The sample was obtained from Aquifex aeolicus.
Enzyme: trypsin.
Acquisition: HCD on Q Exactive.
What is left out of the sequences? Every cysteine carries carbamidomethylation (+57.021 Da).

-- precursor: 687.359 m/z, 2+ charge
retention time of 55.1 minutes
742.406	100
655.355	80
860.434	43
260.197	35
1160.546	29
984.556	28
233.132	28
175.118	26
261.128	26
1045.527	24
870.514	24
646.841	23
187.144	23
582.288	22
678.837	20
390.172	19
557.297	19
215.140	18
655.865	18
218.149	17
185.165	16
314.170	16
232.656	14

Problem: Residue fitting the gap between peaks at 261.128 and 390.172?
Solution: That is a gap of 129.044, so it matches glutamate (E) (residue mass 129.043).

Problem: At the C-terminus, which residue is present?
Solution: Arginine (R)

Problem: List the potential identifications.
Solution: {"M[Oxidation]LENKPEEVIR": "secure, 99%"}

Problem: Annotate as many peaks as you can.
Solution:
175.118,y1
233.132,a2
261.128,b2
390.172,b3
557.297,y9^2
678.837,precursor-NH3^2
742.406,y6
870.514,y7
984.556,y8